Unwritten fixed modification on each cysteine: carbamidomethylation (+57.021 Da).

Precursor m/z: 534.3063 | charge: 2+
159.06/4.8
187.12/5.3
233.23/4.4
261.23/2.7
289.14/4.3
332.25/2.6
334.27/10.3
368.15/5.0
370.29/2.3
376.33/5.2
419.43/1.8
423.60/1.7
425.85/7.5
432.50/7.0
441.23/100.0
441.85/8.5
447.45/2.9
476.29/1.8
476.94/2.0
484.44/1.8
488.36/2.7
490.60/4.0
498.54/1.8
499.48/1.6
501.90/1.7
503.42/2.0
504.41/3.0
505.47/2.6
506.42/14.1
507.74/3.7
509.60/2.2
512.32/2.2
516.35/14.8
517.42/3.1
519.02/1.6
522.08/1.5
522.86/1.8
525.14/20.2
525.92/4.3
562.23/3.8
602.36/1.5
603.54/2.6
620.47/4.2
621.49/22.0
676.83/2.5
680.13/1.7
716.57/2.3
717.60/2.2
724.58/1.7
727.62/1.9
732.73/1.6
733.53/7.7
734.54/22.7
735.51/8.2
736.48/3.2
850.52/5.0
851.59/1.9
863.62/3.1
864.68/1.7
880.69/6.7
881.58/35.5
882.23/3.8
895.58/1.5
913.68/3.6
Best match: SVFIDK(+8.01)NTK(+8.01)
Probability correct: 99%
Error: -1.2 ppm
Protein's organism: Staphylococcus aureus
Observed mass: 1066.598 Da
Residues whose order the peaks leave open: S1-V2, N7-T8
Marked peaks:
ion	m/z
b2	187.12
b3	334.27
y3	370.29
y7++	441.23
b4	447.45
y4-H2O	488.36
y4	506.42
p-H2O++	525.14
b5	562.23
y5	621.49
y6-H2O	716.57
y6	734.54
y6 isotope	735.51
y7-H2O	863.62
y7-H2O isotope	864.68
y7	881.58
b8	913.68

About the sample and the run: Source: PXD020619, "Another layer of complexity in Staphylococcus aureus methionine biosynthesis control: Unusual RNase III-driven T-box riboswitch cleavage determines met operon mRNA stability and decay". Organism of origin: Staphylococcus aureus subsp. aureus str. Newman. Protease: trypsin. Fragment ions were generated by CID. Fragments were measured at unit resolution, so match them within 0.5 m/z.